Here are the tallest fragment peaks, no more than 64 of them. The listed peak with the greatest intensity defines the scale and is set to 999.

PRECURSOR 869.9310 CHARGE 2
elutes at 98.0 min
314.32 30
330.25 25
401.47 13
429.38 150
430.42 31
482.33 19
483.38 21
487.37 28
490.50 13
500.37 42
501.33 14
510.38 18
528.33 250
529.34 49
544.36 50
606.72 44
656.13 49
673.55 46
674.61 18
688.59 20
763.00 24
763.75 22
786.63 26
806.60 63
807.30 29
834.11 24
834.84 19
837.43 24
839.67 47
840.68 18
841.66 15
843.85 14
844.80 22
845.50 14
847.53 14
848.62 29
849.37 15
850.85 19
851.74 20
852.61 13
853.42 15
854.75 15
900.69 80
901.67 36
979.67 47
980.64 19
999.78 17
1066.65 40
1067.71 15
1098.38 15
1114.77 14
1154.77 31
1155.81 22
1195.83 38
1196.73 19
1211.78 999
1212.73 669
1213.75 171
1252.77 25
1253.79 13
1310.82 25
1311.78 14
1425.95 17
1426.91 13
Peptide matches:
  VDVDVPDVNIEGPD[Carbamidomethyl]AK, 65%
  VDVDVPDVNIE[Carbamidomethyl]GPDAK, 5%
Positional isomers that this scan does not fully resolve.
Neutral mass: 1737.847 Da
Fragment assignments, taking the likeliest candidate: y4 (487.37), y5 +G (544.36), y6 +E (673.55), y7 +I (786.63), y8 +N (900.69), y11 +PDV (1211.78), y11++ (606.72), y12 +V (1310.82), y12++ (656.13), y14++ +VD (763.00), b3 +VDV (314.32), b4 +D (429.38), b5 +V (528.33), b8 +PDV (839.67), b10 +NI (1066.65), b11 +E (1195.83), b12 +G (1252.77), b4 M+1 (430.42), b5 M+1 (529.34), y6 M+1 (674.61), b8 M+1 (840.68), y8 M+1 (901.67), b10 M+1 (1067.71), b11 M+1 (1196.73), y11 M+1 (1212.73), b12 M+1 (1253.79), y12 M+1 (1311.78)

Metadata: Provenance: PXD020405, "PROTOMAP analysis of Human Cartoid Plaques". Biological source: Homo sapiens. Conditions of this sample: material: carotid atherosclerotic plaque tissue; clinical group: carotid atherosclerosis; method: SDS-PAGE in-gel tryptic digest, label-free LC-MS/MS; fraction: gel band 1. The protease used was trypsin. The experiment used CID for fragmentation. Low-resolution MS/MS; allow 0.5 m/z on fragment masses.